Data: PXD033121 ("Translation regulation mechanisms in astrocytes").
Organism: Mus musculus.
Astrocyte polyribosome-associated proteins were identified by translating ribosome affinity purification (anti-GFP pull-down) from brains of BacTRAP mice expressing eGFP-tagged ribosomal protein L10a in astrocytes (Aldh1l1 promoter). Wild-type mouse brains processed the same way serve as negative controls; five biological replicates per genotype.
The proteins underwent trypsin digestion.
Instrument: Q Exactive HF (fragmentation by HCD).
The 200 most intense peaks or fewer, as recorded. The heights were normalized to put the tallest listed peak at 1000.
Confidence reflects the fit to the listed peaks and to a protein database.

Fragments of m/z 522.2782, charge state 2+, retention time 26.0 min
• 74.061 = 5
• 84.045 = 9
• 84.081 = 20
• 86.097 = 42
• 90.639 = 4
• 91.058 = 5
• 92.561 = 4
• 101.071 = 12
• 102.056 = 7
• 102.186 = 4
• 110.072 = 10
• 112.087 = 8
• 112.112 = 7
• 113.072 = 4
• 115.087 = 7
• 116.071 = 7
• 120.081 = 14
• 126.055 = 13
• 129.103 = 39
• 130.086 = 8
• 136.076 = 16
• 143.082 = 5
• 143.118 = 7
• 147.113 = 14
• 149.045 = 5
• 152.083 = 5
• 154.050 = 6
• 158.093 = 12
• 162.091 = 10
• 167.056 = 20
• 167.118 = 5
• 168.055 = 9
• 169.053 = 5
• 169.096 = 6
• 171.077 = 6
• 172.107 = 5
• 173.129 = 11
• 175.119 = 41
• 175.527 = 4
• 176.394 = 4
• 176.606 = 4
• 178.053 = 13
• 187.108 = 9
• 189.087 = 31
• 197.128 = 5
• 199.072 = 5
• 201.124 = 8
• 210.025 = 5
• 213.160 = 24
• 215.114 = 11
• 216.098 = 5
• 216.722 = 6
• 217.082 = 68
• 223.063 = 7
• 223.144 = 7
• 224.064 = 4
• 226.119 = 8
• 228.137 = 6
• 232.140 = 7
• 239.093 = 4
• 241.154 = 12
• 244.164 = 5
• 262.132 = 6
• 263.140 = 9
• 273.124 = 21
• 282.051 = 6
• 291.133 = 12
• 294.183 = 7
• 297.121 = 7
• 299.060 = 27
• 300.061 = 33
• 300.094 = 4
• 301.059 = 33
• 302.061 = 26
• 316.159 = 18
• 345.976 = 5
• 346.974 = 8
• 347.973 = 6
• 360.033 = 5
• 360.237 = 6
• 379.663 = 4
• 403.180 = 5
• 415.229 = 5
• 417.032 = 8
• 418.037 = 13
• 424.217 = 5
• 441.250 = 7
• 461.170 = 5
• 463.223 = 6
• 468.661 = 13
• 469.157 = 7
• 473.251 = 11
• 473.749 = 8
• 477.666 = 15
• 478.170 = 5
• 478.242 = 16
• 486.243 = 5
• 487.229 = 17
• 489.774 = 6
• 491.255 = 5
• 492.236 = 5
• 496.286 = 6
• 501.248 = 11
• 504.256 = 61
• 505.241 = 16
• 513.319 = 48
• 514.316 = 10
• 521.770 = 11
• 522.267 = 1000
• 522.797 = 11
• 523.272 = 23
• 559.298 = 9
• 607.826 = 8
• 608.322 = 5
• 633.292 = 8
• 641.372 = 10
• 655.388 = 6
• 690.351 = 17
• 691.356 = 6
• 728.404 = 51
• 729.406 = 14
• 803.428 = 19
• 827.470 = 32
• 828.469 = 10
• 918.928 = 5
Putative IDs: {"SEVSQPQLR": 0.98}
Mods: none
Elemental formula: C43H74N14O16
Bonds covered: 5 of 8
Protein match: NAC-alpha domain-containing protein 1 (Nacad, Q5SWP3)
Location: 1043-1051
Species: Mus musculus
Order not shown by the fragments: S1-E2, P6-L8
Labelled peaks: 217.08 = b2, 728.40 = y6, 513.32 = y4, 86.10 = imm. L/I, 175.12 = y1, 827.47 = y7, 189.09 = a2, 729.41 = y6 M+1, 158.09 = y1-NH3, 101.07 = imm. Q, 641.37 = y5, 828.47 = y7 M+1, 84.05 = imm. E-H2O, 112.09 = imm. R-NH3, 102.06 = imm. E, 496.29 = y4-NH3, 199.07 = b2-H2O, 403.18 = b4